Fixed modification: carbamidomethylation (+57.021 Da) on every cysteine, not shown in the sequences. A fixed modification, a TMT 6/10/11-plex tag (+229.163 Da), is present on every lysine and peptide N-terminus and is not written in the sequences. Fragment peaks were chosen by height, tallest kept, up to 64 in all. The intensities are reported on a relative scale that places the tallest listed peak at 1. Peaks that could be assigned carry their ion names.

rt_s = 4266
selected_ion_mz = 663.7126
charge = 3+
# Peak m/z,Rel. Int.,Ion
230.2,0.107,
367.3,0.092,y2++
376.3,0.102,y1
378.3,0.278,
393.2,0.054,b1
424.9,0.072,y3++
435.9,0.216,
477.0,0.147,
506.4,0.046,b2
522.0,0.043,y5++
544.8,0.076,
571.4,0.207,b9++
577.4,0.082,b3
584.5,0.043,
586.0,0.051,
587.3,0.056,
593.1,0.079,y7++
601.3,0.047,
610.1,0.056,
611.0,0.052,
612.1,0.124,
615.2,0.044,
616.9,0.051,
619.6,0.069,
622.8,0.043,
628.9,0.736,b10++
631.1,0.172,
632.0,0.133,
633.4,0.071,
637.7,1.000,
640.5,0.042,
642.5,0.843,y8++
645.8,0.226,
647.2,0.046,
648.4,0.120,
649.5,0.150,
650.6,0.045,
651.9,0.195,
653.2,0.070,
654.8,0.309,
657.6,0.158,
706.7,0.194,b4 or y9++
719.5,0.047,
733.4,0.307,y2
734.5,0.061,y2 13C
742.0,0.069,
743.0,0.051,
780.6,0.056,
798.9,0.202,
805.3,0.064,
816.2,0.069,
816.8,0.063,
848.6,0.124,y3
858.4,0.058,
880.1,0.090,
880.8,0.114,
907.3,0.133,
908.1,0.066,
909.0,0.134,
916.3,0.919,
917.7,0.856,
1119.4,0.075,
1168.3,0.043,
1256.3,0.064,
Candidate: YLAEVAAGDDKK plus a sodium ion in place of a proton (+21.982 Da), site not determined
Assignment confidence: 0.90
Lower-ranked matches: none in contention
Source protein: 14-3-3 protein zeta/delta (YWHAZ, P63104); Location: 128-139

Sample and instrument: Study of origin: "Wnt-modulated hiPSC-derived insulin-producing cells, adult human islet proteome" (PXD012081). Species of origin: Homo sapiens. Sample conditions: run type: fraction series; material: hiPSC-derived pancreatic endocrine cells and adult pancreatic islets (mixed in TMT pool); extract: basic pH reversed-phase peptide fraction. Protein digestion was performed with trypsin. Instrument used: Orbitrap Fusion. Fragmentation used: CID. Fragment m/z values are accurate only to about 0.5.